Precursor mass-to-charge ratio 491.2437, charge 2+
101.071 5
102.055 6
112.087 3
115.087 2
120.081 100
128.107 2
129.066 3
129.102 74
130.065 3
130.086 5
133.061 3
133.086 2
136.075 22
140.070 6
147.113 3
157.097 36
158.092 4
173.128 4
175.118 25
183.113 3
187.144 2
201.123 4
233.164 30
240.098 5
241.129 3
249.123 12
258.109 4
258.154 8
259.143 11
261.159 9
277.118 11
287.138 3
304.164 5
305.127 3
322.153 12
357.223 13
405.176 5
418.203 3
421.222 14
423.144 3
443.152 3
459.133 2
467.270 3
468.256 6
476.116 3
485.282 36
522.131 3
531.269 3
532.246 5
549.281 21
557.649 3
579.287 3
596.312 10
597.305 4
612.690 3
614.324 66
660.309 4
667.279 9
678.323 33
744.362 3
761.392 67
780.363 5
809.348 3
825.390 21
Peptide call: [+43.0058]-LFEQVM[+15.9949]R (confidence 0.90)
Precursor error: -2.1 ppm | Share of listed intensity explained: 76% | Bond coverage: 6 of 6 | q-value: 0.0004 | Species: Homo sapiens | Precursor neutral mass: 980.473 Da | Order taken from the database: none
Fragment matches:
101.071 5 immonium Q
102.055 6 immonium E
112.087 3 immonium R-NH3
115.087 2 ?
120.081 100 immonium F
128.107 2 ?
129.066 3 ?
129.102 74 a1
130.065 3 ?
130.086 5 ?
133.061 3 ?
133.086 2 ?
136.075 22 ?
140.070 6 ?
147.113 3 ?
157.097 36 b1
158.092 4 y1-NH3
173.128 4 ?
175.118 25 y1
183.113 3 ?
187.144 2 ?
201.123 4 ?
233.164 30 ?
240.098 5 int. EQ-H2O
241.129 3 ?
249.123 12 int. FE-CO
258.109 4 int. EQ
258.154 8 y2-CH4SO
259.143 11 ?
261.159 9 ?
277.118 11 int. FE
287.138 3 ?
304.164 5 b2
305.127 3 y2-NH3
322.153 12 y2
357.223 13 y3-CH4SO
405.176 5 int. FEQ
418.203 3 ?
421.222 14 y3
423.144 3 ?
443.152 3 ?
459.133 2 ?
467.270 3 ?
468.256 6 ?
476.116 3 ?
485.282 36 y4-CH4SO
522.131 3 ?
531.269 3 y4-H2O
532.246 5 ?
549.281 21 y4
557.649 3 ?
579.287 3 ?
596.312 10 ?
597.305 4 ?
612.690 3 ?
614.324 66 y5-CH4SO
660.309 4 y5-H2O
667.279 9 ?
678.323 33 y5
744.362 3 ?
761.392 67 y6-CH4SO
780.363 5 ?
809.348 3 ?
825.390 21 y6

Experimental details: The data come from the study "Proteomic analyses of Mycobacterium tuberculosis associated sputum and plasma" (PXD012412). Organisms in this study: Mycobacterium tuberculosis and Homo sapiens. Proteins digested by filter-aided sample preparation (FASP) with trypsin; shotgun LC-MS/MS on an Ultimate 3000 nano-LC coupled to a Q Exactive mass spectrometer, data-dependent acquisition. Sample details: extract: FASP tryptic digest. Cleaved with trypsin. How were the spectra acquired? On Q Exactive, using HCD.